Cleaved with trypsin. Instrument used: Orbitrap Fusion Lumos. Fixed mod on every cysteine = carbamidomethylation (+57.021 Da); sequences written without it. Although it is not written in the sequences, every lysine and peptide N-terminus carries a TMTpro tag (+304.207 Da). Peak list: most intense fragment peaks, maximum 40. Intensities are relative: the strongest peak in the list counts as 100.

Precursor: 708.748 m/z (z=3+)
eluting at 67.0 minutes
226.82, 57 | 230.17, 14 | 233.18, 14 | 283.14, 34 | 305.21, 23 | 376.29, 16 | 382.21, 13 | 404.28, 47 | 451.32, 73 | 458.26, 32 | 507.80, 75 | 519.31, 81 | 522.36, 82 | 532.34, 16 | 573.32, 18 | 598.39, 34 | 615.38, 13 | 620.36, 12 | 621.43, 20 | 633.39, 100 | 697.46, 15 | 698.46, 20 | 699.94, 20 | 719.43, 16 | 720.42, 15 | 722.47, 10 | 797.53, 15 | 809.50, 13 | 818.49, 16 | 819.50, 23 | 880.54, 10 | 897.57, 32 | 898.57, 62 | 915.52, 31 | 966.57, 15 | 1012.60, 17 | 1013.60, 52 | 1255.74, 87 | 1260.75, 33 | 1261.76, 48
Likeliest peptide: QVTPGQVMVASTVAK - almost certain, 99%
PTMs: only the fixed ones
Calculated monoisotopic mass: 2123.2270 Da
Bond coverage: 9 of 14
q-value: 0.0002
Precursor neutral mass: 2123.222 Da
Order not shown by the fragments: Q1-V2, P4-Q6, V7-V9
Peak labels: 633.39 (b3), 522.36 (y2), 451.32 (y1), 283.14 (int. PGQ), 915.52 (b6), 305.21 (whole tag), 621.43 (y3), 532.34 (b2), 382.21 (int. PGQV), 615.38 (b3-H2O), 809.50 (y5), 722.47 (y4), 880.54 (y6)